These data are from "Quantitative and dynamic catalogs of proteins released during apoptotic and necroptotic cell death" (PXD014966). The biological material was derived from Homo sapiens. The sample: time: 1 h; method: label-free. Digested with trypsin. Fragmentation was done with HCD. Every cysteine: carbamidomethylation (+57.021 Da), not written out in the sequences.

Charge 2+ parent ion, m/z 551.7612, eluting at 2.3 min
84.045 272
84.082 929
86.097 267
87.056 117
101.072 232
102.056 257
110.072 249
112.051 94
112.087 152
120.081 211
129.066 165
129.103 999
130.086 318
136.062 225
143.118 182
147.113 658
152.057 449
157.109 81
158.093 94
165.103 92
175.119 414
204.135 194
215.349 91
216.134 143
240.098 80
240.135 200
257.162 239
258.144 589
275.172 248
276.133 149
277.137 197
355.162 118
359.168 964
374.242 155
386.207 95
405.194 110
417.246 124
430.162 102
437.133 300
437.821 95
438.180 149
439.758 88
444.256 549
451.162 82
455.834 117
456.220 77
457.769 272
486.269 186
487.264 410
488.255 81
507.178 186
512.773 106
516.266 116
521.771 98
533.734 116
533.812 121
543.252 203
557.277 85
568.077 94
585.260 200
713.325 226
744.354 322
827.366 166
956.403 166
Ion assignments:
| m/z | ion |
|---|---|
| 147.113 | y1 +K |
| 744.354 | y6 |
| 359.168 | b3 +RSD |
| 456.220 | b4 +P |
| 585.260 | b5 +E |
| 713.325 | b6 +Q |
| 827.366 | b7 +N |
| 956.403 | b8 +E |
| 129.103 | y1-H2O |
| 130.086 | y1-NH3 |
| 258.144 | y2-H2O |
| 543.252 | precursor-NH3++ |
| 355.162 | int(PEQ) |
| 84.045 | imm. E-H2O |
| 84.082 | imm. K-NH3 |
| 87.056 | imm. N |
| 101.072 | imm. Q |
| 102.056 | imm. E |
| 112.087 | imm. R-NH3 |
First choice: RSDPEQNEK
How sure: almost certain, 99%
Other possibilities: none
Modifications: none
Chemical formula: C43H71N15O19
Precursor error: +2.5 ppm
Bonds covered: 6 of 8
Organism: Homo sapiens